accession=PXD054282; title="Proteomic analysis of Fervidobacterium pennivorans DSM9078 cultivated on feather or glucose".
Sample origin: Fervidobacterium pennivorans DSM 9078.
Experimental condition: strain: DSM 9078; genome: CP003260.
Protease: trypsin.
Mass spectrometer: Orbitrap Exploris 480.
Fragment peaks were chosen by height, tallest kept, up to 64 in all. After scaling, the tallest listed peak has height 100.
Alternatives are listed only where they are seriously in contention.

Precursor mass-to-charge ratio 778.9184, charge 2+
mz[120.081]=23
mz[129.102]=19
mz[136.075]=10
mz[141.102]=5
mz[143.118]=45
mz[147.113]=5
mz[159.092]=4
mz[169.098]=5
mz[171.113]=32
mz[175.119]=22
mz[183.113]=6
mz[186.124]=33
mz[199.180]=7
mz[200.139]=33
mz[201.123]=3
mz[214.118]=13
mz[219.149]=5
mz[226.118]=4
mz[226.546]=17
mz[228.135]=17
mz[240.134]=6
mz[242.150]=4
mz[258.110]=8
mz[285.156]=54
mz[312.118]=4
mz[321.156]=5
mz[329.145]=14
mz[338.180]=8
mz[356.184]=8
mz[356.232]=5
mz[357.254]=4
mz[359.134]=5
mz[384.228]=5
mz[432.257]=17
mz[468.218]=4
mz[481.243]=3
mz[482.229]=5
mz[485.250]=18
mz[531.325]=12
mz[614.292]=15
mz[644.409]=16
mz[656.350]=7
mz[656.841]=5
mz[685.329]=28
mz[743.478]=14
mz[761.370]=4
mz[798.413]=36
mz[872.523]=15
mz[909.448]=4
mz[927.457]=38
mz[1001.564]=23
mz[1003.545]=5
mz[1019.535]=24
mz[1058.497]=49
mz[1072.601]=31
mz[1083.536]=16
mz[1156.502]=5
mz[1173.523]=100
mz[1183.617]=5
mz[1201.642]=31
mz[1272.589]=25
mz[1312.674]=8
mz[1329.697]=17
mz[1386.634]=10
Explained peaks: y1+ (175.119); y4+ (432.257); y5+ (531.325); y6+ (644.409); y7+ (743.478); y8+ (872.523); y9+ (1001.564); y10+ (1072.601); y11+ (1201.642); y12+ (1329.697); b2+ (228.135); y12-NH3+ (1312.674); y12-H2O++ (656.350); y12-NH3++ (656.841); b3-H2O+ (338.180); a2+ (200.139); internal QEA (329.145)
Suggested sequence: NLQEAEEVLVGSLR, probability 99%
Chemical formula: C66H113N19O24
Calculated monoisotopic mass: 1555.8206 Da
Matched intensity: 28%
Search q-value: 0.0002
Taxon: Fervidobacterium pennivorans
Looks chimeric with: GLNVDMELAEFYR (2+, m/z 778.87): b2+ (171.113); b3+ (285.156); y3+ (485.250); y4+ (614.292); y5+ (685.329); y6+ (798.413); y7+ (927.457); y8+ (1058.497); y9+ (1173.523); y10+ (1272.589); y11+ (1386.634)